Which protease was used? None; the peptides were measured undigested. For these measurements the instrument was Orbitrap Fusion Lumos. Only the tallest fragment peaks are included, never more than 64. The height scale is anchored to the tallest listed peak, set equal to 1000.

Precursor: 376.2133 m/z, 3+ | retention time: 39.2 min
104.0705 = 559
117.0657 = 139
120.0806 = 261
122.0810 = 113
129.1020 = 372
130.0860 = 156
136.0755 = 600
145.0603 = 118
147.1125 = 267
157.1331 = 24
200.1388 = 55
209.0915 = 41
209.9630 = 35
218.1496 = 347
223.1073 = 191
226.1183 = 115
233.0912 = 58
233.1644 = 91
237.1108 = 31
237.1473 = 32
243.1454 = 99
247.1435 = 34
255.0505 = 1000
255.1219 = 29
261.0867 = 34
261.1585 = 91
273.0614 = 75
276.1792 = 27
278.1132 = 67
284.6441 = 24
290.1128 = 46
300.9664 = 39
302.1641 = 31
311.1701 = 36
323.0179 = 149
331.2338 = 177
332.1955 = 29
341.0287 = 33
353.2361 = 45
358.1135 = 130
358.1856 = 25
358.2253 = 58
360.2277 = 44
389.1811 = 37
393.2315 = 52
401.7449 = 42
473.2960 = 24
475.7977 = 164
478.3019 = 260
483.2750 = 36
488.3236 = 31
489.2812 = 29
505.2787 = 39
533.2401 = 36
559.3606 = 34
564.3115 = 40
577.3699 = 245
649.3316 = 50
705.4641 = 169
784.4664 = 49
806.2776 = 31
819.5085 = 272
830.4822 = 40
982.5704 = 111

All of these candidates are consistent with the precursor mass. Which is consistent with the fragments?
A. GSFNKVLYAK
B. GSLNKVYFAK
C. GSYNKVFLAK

GSYNKVFLAK (C).

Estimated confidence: 0.99
Peak annotations: 117.0657 [a_2], 120.0806 [Imm-F], 129.1020 [y_1-H2O], 130.0860 [y_1-NH3], 136.0755 [Imm-Y], 145.0603 [b_2], 147.1125 [y_1], 200.1388 [y_2-H2O], 218.1496 [y_2], 233.1644 [int FL-CO], 243.1454 [int NK], 247.1435 [int VF], 261.1585 [int FL], 278.1132 [int YN], 290.1128 [b_3-H2O], 331.2338 [y_3], 332.1955 [int FLA], 353.2361 [y_6^2+], 360.2277 [int VFL], 401.7449 [y_7-NH3^2+], 478.3019 [y_4], 483.2750 [y_8-NH3^2+], 488.3236 [int KVFL], 489.2812 [int NKVF], 505.2787 [int YNKV], 533.2401 [b_5-NH3], 577.3699 [y_5], 649.3316 [b_6], 705.4641 [y_6], 819.5085 [y_7], 982.5704 [y_8]